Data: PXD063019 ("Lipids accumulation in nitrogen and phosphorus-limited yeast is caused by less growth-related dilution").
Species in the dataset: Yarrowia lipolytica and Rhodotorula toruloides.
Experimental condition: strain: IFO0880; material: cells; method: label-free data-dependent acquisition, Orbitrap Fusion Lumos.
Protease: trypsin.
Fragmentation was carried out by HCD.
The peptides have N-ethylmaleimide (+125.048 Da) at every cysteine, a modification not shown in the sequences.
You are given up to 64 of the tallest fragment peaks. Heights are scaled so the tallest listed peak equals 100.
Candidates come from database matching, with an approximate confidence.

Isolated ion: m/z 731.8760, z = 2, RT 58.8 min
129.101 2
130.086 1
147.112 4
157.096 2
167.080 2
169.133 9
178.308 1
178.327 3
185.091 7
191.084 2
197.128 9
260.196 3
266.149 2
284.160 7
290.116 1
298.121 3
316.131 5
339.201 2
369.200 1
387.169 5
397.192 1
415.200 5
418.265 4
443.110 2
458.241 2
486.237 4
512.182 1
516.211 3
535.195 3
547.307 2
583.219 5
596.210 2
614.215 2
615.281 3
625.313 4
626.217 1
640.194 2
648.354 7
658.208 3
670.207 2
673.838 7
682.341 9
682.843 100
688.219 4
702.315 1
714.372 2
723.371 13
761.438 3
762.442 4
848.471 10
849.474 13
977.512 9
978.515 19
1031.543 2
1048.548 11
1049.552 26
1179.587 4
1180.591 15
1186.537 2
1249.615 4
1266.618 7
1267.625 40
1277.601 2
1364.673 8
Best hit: VPSMAESITEGTLK
Assignment confidence: 99%
Modified residues: none
Mass error: -0.7 ppm
Intensity explained: 31%
Bonds covered: 12 of 13
Neutral mass: 1461.737 Da
Stretches of unproven order: G11-T12
Peak assignments: {"147.112": "y1 +K", "260.196": "y2 +L", "418.265": "y4 +GT", "547.307": "y5 +E", "648.354": "y6 +T", "761.438": "y7 +I", "848.471": "y8 +S", "977.512": "y9 +E", "1048.548": "y10 +A", "1179.587": "y11 +M", "1266.618": "y12 +S", "682.341": "y13++ +P", "197.128": "b2 +VP", "284.160": "b3 +S", "415.200": "b4 +M", "486.237": "b5 +A", "615.281": "b6 +E", "702.315": "b7 +S", "129.101": "y1-H2O", "130.086": "y1-NH3", "266.149": "b3-H2O", "397.192": "b4-H2O", "169.133": "a2", "458.241": "a5", "290.116": "internal SMA", "298.121": "internal PSM-H2O", "316.131": "internal PSM", "387.169": "internal PSMA", "516.211": "internal PSMAE"}